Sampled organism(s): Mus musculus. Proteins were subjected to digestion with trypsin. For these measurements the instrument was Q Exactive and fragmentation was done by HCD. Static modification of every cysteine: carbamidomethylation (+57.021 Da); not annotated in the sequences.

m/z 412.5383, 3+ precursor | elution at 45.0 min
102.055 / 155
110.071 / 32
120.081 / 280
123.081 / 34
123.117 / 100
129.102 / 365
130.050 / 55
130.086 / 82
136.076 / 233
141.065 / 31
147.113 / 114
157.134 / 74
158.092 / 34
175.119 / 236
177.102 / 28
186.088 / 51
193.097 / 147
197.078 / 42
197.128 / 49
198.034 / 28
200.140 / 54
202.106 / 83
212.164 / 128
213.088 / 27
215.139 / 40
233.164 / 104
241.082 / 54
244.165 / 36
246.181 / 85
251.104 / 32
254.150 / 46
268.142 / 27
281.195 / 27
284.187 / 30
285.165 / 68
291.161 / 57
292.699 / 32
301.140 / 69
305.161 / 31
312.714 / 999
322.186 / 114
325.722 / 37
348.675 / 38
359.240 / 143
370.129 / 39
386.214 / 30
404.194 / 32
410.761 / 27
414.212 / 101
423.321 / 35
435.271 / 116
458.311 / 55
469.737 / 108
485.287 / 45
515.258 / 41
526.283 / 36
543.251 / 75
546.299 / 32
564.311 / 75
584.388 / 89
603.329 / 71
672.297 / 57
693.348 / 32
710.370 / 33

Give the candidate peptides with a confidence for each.
RQEEEELFR (high)

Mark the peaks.
* 120.081 = F immonium
* 175.119 = y1
* 102.055 = E immonium
* 435.271 = y3
* 322.186 = y2
* 414.212 = b3
* 543.251 = b4
* 564.311 = y4
* 285.165 = b2
* 672.297 = b5
* 515.258 = a4
* 158.092 = y1-NH3
* 693.348 = y5
* 546.299 = y4-H2O
* 305.161 = y2-NH3
* 386.214 = a3
* 268.142 = b2-NH3

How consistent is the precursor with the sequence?
We calculate m/z 412.5387, so the error is -0.9 ppm.